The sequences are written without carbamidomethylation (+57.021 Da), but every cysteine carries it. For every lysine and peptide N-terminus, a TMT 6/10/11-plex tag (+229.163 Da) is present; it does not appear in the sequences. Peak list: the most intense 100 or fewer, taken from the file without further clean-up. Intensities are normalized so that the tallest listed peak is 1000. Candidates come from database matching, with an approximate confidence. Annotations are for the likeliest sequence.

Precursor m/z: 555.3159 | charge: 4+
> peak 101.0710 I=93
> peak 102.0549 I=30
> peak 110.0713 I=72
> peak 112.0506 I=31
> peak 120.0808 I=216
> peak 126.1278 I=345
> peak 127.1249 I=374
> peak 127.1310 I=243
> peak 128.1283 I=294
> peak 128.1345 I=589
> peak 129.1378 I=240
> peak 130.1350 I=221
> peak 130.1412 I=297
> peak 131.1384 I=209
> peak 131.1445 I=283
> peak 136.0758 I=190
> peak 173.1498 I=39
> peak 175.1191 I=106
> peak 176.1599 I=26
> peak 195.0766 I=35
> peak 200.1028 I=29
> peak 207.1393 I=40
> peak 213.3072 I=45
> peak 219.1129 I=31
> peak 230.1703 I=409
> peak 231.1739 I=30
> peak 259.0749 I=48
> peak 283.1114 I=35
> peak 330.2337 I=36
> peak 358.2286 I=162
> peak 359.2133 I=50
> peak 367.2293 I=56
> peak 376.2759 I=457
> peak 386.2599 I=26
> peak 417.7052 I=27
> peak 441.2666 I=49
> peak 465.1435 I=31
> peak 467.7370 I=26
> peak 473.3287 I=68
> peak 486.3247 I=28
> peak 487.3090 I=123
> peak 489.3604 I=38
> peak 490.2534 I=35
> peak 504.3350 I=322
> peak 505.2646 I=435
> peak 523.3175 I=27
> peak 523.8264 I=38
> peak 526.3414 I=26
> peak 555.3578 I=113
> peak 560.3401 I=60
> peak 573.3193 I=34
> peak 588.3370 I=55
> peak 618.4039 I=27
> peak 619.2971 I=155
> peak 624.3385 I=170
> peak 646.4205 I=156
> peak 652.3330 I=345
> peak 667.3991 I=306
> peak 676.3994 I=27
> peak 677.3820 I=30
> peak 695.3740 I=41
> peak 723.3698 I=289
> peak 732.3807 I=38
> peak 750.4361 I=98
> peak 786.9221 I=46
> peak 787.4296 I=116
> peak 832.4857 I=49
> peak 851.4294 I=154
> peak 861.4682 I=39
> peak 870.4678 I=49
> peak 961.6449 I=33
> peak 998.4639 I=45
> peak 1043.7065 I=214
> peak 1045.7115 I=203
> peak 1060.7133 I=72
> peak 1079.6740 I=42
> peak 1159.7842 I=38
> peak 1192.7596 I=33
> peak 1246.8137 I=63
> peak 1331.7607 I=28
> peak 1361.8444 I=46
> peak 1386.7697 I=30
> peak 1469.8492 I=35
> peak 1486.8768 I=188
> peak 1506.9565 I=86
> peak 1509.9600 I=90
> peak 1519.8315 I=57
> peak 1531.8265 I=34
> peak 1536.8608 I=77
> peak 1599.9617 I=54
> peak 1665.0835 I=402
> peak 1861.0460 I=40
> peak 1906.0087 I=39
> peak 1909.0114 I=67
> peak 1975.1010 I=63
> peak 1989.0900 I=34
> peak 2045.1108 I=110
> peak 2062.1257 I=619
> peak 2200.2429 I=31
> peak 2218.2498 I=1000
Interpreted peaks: 175.1191 = y1 | 646.4205 = y3 | 832.4857 = y5 | 1486.8768 = y9 | 1599.9617 = y10 | 359.2133 = b1 | 490.2534 = b2 | 619.2971 = b3 | 732.3807 = b4 | 1386.7697 = b8 | 786.9221 = b10^2+ | 1469.8492 = y9-17 | 2218.2498 = precursor | 102.0549 = imm. E | 230.1703 = whole tag | 126.1278 = reporter | 127.1249 = reporter | 127.1310 = reporter | 128.1283 = reporter | 128.1345 = reporter | 129.1378 = reporter | 130.1350 = reporter | 130.1412 = reporter | 131.1384 = reporter | 131.1445 = reporter | 231.1739 = whole tag isotope
Match: EMELPAKEADKNR
Estimated confidence: strong, 90%
Monoisotopic mass: 2217.2396 Da; Precursor mass error: -2.3 ppm; Cleavages seen: 7 of 12; From protein: Plectin (PLEC, Q15149); Residues: 463-475

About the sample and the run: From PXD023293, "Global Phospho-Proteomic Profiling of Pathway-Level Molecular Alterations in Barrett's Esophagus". Species: Homo sapiens. Digestion of the proteins employed trypsin. The data come from Q Exactive HF-X. Charge deconvolution was applied to those fragments whose charge was readable.